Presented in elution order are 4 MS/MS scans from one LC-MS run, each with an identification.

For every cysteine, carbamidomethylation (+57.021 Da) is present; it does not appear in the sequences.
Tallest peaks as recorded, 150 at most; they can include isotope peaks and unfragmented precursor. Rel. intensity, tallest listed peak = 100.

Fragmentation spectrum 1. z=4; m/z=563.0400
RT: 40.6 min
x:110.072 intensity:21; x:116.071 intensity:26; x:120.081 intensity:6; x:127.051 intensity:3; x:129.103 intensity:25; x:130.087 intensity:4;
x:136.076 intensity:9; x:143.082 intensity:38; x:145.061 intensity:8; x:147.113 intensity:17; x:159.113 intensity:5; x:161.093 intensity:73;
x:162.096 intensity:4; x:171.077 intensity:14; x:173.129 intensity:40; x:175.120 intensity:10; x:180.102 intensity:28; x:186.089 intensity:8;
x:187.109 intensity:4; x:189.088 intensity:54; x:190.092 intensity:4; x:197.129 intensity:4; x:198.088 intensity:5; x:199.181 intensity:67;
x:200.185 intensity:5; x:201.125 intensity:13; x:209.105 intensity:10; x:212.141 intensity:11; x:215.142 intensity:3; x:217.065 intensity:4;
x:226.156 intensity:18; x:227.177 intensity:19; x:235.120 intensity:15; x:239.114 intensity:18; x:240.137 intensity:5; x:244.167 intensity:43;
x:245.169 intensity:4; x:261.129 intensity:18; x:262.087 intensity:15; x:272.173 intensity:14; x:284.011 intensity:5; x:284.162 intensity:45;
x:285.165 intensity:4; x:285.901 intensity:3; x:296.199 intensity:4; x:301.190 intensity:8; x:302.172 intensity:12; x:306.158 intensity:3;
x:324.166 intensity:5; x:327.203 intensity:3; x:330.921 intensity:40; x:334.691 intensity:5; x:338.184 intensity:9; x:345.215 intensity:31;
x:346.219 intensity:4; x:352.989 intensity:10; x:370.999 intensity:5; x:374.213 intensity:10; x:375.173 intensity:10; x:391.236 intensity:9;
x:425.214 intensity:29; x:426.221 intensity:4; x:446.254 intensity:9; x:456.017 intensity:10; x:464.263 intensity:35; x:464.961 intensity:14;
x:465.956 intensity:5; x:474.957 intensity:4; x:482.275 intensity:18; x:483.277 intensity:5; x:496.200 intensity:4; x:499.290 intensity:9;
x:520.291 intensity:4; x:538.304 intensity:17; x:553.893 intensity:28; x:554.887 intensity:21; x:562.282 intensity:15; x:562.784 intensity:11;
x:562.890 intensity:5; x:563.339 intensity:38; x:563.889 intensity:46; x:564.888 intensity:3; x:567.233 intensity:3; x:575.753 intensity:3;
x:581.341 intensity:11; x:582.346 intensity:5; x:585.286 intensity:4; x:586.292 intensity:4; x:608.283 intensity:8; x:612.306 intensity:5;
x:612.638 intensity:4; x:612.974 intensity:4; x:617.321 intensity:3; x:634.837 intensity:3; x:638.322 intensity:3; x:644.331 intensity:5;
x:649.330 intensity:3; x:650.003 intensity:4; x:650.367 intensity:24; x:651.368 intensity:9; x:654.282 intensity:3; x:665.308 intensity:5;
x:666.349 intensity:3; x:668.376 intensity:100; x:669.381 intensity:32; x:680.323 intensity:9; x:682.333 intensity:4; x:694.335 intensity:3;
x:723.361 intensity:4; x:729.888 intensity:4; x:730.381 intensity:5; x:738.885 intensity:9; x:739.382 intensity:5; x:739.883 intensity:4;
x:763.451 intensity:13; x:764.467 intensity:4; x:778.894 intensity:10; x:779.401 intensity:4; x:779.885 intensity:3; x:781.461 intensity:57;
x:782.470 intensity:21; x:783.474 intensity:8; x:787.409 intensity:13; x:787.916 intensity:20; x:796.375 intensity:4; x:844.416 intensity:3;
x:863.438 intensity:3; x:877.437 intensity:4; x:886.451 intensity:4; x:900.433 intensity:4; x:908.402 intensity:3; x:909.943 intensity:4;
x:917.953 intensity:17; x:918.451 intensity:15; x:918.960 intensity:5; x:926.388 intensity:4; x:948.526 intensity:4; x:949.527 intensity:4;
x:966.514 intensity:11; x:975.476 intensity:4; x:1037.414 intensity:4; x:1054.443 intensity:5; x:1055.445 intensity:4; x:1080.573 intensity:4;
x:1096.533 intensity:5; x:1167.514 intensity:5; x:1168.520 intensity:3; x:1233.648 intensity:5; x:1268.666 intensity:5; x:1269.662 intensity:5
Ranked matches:
#1 TSLIM(ox)NPHASTNGQLSVHTPK | almost certain, 99%
Formula: C95H157N29O32S; Monoisotopic mass: 2248.1270 Da; Bonds covered: 14 of 20; Measured neutral mass: 2248.131 Da
What each peak is:
immonium H 110.07
y1-H2O 129.10
y1-NH3 130.09
y1 147.11
internal SV-CO 159.11
a2 161.09
a2 M+1 162.10
b2-H2O 171.08
internal SL-CO 173.13
internal GQ 186.09
internal SV 187.11
b2 189.09
b2 M+1 190.09
internal LI-CO 199.18
internal LI-CO M+1 200.19
internal SL 201.13
internal HA 209.11
y2-H2O 226.16
internal LI 227.18
internal PH 235.12
internal HT 239.11
y2 244.17
y2 M+1 245.17
internal IM(ox) 261.13
internal M(ox)N 262.09
b3-H2O 284.16
b3-H2O M+1 285.17
b3 302.17
internal PHA 306.16
internal SVH 324.17
y3-H2O 327.20
y6(2+) 334.69
internal VHT 338.18
y3 345.22
y3 M+1 346.22
internal LIM(ox) 374.21
internal IM(ox)N 375.17
y7(2+) 391.24
internal SVHT 425.21
internal SVHT M+1 426.22
y8-H2O(2+) 446.25
y4-H2O 464.26
y4 482.28
y4 M+1 483.28
internal M(ox)NPH 496.20
y5 581.34
y5 M+1 582.35
b11(2+) 585.29
internal PHASTN 608.28
y17(3+) 612.31
y17(3+) M+1 612.64
y17(3+) M+2 612.97
y12(2+) 634.84
y18(3+) 650.00
y6-H2O 650.37
y6-H2O M+1 651.37
y6 668.38
y6 M+1 669.38
y14(2+) 738.89
y14(2+) M+1 739.38
y14(2+) M+2 739.88
y7-H2O 763.45
y15-NH3(2+) 778.89
y15-NH3(2+) M+1 779.40
y7 781.46
y7 M+1 782.47
y7 M+2 783.47
y15(2+) 787.41
y15(2+) M+1 787.92
y17(2+) 917.95
y17(2+) M+1 918.45
y17(2+) M+2 918.96
y9-H2O 948.53
y9-H2O M+1 949.53
y12 1268.67
y12 M+1 1269.66

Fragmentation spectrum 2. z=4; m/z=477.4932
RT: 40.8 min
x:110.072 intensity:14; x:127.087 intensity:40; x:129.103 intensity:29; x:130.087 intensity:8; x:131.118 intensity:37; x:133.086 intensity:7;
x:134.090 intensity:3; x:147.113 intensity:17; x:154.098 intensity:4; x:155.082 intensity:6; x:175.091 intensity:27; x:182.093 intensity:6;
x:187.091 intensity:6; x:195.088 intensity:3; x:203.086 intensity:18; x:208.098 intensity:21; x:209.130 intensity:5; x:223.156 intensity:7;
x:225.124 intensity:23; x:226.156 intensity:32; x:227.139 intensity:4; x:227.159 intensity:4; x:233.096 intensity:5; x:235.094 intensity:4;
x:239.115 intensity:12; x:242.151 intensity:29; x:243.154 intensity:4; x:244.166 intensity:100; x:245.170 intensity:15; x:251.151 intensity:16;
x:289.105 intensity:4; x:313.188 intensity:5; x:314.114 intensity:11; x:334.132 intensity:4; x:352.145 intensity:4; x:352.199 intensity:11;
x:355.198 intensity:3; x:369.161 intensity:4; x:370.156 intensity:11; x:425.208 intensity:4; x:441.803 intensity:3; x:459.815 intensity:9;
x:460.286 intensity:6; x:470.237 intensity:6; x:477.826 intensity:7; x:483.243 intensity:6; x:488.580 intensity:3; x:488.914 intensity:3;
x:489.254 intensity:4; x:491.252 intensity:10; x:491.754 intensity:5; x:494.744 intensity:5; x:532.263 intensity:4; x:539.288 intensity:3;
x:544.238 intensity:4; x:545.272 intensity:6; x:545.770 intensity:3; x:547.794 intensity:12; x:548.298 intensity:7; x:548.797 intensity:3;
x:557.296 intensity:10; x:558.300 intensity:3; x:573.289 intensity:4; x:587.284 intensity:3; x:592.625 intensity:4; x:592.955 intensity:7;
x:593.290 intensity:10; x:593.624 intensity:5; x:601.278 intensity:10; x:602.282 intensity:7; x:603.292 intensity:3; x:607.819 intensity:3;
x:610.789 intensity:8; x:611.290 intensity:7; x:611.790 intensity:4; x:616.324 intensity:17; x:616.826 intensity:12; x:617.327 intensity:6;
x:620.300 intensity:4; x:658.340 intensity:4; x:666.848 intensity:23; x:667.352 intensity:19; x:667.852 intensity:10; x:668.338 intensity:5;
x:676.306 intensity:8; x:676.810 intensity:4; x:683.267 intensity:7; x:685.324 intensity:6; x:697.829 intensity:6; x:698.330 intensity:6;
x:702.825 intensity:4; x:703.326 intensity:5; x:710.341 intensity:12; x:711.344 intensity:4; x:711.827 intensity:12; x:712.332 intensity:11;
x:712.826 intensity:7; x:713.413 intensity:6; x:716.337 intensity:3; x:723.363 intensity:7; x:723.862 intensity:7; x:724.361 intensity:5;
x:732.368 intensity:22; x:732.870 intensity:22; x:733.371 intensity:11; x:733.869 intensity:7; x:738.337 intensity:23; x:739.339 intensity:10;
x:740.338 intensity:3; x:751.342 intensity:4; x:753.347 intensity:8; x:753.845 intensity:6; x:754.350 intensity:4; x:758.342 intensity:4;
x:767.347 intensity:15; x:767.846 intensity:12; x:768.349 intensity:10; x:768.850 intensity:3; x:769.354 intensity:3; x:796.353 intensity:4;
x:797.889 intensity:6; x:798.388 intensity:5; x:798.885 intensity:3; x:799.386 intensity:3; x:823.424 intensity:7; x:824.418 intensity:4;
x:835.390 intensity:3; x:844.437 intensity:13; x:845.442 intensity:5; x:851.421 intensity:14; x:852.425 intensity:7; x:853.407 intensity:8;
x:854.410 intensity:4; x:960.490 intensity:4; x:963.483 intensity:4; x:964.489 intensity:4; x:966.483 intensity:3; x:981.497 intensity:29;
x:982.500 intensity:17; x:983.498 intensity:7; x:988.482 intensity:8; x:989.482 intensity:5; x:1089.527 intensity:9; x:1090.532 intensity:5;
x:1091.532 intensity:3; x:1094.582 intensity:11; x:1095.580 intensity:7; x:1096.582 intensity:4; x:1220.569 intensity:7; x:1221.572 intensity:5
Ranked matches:
#1 LQAMMTHLHMRPSEPK | almost certain, 99%
Formula: C81H135N25O22S3; Monoisotopic mass: 1905.9376 Da; Bonds covered: 12 of 15; Measured neutral mass: 1905.944 Da
What each peak is:
immonium H 110.07
y1-H2O 129.10
y1-NH3 130.09
y1 147.11
b2-NH3 225.12
y2-H2O 226.16
y2-NH3 227.14
y2-H2O M+1 227.16
b2 242.15
b2 M+1 243.15
y2 244.17
y2 M+1 245.17
b3 313.19
internal MTH-H2O 352.15
internal THL 352.20
y3-H2O 355.20
internal MTH 370.16
internal HMR 425.21
internal RPSE 470.24
b12(3+) 483.24
y12(3+) 488.58
y12(3+) M+1 488.91
y8(2+) 491.25
y8(2+) M+1 491.75
b9(2+) 532.26
y5-H2O 539.29
y9(2+) 547.79
y9(2+) M+1 548.30
y9(2+) M+2 548.80
y5 557.30
y5 M+1 558.30
y10(2+) 616.32
y10(2+) M+1 616.83
y10(2+) M+2 617.33
y11-NH3(2+) 658.34
y11(2+) 666.85
y11(2+) M+1 667.35
y11(2+) M+2 667.85
y12-H2O(2+) 723.36
y12-NH3(2+) 723.86
y12-NH3(2+) M+1 724.36
y12(2+) 732.37
y12(2+) M+1 732.87
y12(2+) M+2 733.37
y12(2+) M+3 733.87
b7-NH3 796.35
y13(2+) 797.89
y13(2+) M+1 798.39
y13(2+) M+2 798.89
y13(2+) M+3 799.39
y7 844.44
y7 M+1 845.44
y8-H2O 963.48
y8-H2O M+1 964.49
y8 981.50
y8 M+1 982.50
y8 M+2 983.50
y9 1094.58
y9 M+1 1095.58
y9 M+2 1096.58

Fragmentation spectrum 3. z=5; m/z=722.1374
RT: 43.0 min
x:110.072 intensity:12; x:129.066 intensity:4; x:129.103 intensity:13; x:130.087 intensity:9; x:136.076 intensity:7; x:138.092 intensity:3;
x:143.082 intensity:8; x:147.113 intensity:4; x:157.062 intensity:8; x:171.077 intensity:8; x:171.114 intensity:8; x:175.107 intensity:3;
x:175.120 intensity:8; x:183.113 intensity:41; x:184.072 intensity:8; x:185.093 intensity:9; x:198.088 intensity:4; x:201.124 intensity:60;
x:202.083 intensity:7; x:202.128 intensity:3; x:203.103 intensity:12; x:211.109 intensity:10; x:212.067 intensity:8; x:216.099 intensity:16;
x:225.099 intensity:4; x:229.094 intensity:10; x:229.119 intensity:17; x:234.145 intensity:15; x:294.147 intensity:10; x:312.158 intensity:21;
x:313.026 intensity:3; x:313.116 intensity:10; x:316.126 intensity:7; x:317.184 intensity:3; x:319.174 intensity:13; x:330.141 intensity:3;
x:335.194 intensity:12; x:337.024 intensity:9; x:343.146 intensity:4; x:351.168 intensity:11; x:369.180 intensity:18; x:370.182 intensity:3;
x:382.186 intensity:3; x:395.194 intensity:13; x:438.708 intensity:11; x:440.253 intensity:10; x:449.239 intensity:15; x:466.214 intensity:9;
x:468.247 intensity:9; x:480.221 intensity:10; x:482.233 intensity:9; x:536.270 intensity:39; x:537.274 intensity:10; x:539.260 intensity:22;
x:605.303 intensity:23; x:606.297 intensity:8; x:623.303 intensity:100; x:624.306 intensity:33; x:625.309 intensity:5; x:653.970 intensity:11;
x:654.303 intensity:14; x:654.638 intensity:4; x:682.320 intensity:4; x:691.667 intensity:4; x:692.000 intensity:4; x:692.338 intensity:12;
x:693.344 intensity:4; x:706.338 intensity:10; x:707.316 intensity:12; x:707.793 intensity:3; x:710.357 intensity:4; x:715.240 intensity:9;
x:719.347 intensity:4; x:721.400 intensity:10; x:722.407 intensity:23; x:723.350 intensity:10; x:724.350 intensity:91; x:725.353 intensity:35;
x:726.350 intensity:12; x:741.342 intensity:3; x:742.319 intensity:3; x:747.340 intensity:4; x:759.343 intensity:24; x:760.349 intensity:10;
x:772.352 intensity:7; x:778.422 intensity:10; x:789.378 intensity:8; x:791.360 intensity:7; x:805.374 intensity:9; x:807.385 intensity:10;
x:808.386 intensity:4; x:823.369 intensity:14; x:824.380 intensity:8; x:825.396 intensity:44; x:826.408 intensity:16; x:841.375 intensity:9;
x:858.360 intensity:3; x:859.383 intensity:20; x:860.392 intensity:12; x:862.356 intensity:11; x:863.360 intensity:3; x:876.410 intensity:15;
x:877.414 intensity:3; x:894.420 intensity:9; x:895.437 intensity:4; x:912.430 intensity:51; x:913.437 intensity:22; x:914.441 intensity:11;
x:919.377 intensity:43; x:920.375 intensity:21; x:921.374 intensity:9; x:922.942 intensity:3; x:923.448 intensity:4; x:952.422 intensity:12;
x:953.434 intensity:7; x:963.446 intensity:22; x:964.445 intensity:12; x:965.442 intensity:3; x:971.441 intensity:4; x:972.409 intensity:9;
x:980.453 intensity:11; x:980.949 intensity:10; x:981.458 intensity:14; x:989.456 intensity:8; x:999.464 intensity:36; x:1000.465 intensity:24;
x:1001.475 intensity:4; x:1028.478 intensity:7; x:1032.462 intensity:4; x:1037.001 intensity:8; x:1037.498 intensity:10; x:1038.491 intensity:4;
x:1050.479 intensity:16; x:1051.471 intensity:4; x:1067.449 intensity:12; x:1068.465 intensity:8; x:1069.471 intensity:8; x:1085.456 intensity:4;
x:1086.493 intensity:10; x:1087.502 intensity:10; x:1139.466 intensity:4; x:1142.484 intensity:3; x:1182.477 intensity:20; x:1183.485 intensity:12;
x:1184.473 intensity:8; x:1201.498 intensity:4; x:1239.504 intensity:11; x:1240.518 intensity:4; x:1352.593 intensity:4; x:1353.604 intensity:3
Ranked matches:
#1 EVTGVHSMEDN(deam)GIKHGGLDLTTNNSSSTTSSNTSK | highly likely, 90%
Formula: C144H236N44O62S; Monoisotopic mass: 3605.6387 Da; Bonds covered: 16 of 34; Measured neutral mass: 3605.651 Da
What each peak is:
immonium H 110.07
y1-H2O 129.10
y1-NH3 130.09
y1 147.11
internal GI 171.11
internal TT-CO 175.11
internal NS-H2O 184.07
internal TT-H2O 185.09
internal TN-H2O 198.09
a2 201.12
internal NS 202.08
a2 M+1 202.13
internal TT 203.10
b2-H2O 211.11
internal TN 216.10
internal HS 225.10
internal NN 229.09
b2 229.12
y2 234.15
b6(2+) 312.16
internal NNS 316.13
y3-H2O 317.18
internal TNN 330.14
y3 335.19
b4-H2O 369.18
b4-H2O M+1 370.18
y4 449.24
b5-H2O 468.25
y5 536.27
y5 M+1 537.27
b6-H2O 605.30
y6 623.30
y6 M+1 624.31
y6 M+2 625.31
b7-H2O 692.34
b7-H2O M+1 693.34
y7-H2O 706.34
y7-NH3 707.32
b7 710.36
y7 724.35
y7 M+1 725.35
y7 M+2 726.35
b14-NH3(2+) 741.34
y8-H2O 807.39
y8-H2O M+1 808.39
b8-H2O 823.37
b8-H2O M+1 824.38
y8 825.40
y9-H2O 894.42
y9 912.43
y9 M+1 913.44
y9 M+2 914.44
b18-H2O(2+) 922.94
b18-H2O(2+) M+1 923.45
b9-H2O 952.42
b19-H2O(2+) 980.45
b19-H2O(2+) M+1 980.95
y10-H2O 981.46
b19(2+) 989.46
y10 999.46
y10 M+1 1000.47
y10 M+2 1001.48
b20-H2O(2+) 1037.00
b20-H2O(2+) M+1 1037.50
b10-H2O 1067.45
b10 1085.46
y11 1086.49
b21-H2O(2+) 1087.50
b11-H2O 1182.48
b11-H2O M+1 1183.49
b12-H2O 1239.50
b13-H2O 1352.59
b13-H2O M+1 1353.60

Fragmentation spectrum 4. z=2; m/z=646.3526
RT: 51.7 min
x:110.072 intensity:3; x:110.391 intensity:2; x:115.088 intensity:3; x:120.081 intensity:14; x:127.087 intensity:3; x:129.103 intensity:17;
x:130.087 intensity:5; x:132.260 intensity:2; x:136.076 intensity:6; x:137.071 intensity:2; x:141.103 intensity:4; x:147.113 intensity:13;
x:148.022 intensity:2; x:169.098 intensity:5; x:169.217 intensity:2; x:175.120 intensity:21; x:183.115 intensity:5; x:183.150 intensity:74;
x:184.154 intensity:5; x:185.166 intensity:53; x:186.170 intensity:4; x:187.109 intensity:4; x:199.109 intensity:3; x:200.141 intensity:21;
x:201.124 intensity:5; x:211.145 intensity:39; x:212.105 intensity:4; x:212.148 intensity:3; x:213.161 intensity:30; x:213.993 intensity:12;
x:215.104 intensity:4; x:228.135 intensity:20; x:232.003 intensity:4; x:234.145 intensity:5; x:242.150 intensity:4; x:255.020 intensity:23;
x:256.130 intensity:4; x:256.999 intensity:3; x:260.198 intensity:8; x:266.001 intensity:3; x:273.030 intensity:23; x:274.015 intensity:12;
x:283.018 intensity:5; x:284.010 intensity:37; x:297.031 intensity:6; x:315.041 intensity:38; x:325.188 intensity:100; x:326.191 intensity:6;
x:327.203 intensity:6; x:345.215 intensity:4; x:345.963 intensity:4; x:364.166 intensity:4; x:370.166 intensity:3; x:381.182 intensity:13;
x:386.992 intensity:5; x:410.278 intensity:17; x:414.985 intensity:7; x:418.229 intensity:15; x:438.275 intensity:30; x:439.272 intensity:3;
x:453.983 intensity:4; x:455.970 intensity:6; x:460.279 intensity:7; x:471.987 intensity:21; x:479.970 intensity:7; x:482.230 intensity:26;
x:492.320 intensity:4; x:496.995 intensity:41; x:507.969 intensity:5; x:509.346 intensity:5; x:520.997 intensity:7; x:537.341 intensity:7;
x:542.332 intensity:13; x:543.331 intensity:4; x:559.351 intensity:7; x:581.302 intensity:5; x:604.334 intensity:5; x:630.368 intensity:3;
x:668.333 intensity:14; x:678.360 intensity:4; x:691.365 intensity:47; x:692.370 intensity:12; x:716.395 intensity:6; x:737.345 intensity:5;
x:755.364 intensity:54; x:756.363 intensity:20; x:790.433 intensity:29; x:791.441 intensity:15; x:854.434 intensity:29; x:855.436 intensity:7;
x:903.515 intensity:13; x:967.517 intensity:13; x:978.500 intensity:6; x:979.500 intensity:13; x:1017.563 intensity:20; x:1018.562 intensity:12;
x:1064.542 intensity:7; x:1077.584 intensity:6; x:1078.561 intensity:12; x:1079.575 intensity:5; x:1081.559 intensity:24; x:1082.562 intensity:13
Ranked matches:
#1 PLNLVSSVTM(ox)SK | almost certain, 99%
Formula: C55H98N14O19S; Monoisotopic mass: 1290.6853 Da; Bonds covered: 10 of 11; Measured neutral mass: 1290.691 Da
What each peak is:
y1-H2O 129.10
y1-NH3 130.09
y1 147.11
a2 183.15
a2 M+1 184.15
b2 211.15
b2 M+1 212.15
y2 234.15
b3 325.19
b3 M+1 326.19
internal NLV 327.20
y3 381.18
a4 410.28
y4-CH4SO 418.23
b4 438.28
y4 482.23
a5 509.35
b5 537.34
y5 581.30
y6-CH4SO 604.33
y6 668.33
y7-CH4SO 691.37
y7-CH4SO M+1 692.37
y7 755.36
y7 M+1 756.36
y8-CH4SO 790.43
y8-CH4SO M+1 791.44
y8 854.43
y8 M+1 855.44
y9-CH4SO 903.52
y9 967.52
y10-CH4SO 1017.56
y10-CH4SO M+1 1018.56
y10-NH3 1064.54
y10 1081.56
y10 M+1 1082.56

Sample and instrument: The sample was obtained from Homo sapiens. Proteolysis was carried out with trypsin. Fragmentation = HCD.